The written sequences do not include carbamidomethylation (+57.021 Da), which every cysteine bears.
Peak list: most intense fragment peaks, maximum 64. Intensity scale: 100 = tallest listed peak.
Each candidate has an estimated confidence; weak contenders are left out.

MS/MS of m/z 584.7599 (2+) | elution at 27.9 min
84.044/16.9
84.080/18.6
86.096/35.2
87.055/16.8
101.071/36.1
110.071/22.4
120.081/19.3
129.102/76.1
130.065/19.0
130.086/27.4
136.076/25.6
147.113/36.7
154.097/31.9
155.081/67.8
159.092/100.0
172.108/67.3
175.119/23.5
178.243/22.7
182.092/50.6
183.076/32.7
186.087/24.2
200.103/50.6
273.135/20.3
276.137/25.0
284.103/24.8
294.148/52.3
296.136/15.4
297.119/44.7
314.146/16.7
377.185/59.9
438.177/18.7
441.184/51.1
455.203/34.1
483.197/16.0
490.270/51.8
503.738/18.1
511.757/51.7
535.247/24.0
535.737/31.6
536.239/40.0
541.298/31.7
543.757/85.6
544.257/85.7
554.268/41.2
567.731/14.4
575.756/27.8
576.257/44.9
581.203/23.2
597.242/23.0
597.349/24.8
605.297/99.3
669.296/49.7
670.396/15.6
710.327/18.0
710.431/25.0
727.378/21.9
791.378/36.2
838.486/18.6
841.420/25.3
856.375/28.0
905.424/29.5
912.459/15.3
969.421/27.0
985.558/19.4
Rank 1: QANWDLM(ox)M(ox)K (0.99)
Modifications: oxidation on M7 and oxidation on M8
Formula: C49H77N13O16S2
Precursor mass error: -0.0 ppm
Matched intensity: 56%
Backbone bonds with an ion: 7 of 8
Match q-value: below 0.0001
Neutral mass: 1167.505 Da
Peak annotations: Imm-Q-NH3 84.044, Imm-K-NH3 84.080, Imm-L/I 86.096, Imm-N 87.055, a_1 101.071, y_1-H2O 129.102, y_1-NH3 130.086, y_1 147.113, Imm-W 159.092, a_2 172.108, b_2-H2O 182.092, b_2-NH3 183.076, b_2 200.103, y_2-H2O 276.137, y_2 294.148, b_3-H2O 296.136, b_3-NH3 297.119, b_3 314.146, y_3-CH4SO 377.185, y_3 441.184, b_4-NH3 483.197, y_4-CH4SO 490.270, y_4 554.268, precursor-H2O 2+ 575.756, b_5-H2O 597.242, y_5-CH4SO 605.297, y_5 669.296, b_6-H2O 710.327, y_6-CH4SO 791.378, y_7-CH4SO 905.424, y_7 969.421

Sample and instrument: This sample is of Prevotella intermedia ATCC 25611 = DSM 20706 origin. The sample: strain: ATCC 25611; medium: brain-heart infusion and tryptic soy broth with hemin, vitamin K and cysteine; time: 24 h growth. The sample was digested using trypsin. Instrument used: Orbitrap Fusion Lumos.